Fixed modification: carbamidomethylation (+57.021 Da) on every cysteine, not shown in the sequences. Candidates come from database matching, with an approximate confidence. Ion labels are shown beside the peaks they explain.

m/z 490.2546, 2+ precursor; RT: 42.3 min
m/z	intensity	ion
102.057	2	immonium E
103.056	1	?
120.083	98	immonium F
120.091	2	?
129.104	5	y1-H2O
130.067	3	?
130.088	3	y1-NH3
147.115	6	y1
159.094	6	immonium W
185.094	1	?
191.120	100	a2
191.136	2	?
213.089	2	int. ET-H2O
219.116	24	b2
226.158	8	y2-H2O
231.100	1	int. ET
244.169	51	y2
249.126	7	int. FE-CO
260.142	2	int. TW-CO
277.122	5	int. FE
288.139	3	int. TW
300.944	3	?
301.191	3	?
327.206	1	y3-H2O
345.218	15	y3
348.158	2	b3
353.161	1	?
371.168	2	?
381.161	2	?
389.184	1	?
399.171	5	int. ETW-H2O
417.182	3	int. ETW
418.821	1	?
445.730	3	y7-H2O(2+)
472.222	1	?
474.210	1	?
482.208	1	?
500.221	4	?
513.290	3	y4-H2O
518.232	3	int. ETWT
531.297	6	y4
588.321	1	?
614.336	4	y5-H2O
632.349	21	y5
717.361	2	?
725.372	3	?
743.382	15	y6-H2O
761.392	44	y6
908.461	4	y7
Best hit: AFETWTPK
Conf.: 99%
Calculated monoisotopic mass: 978.4811 Da
Error: +13.8 ppm
Explained intensity: 93%
Neutral mass: 978.495 Da
Residues whose order the peaks leave open: none

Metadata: Recorded for this sample: material: bacterial cells; medium: meat simulation medium; time: exponential growth phase. Digested with trypsin. Fragmentation: HCD; instrument: Q Exactive HF-X.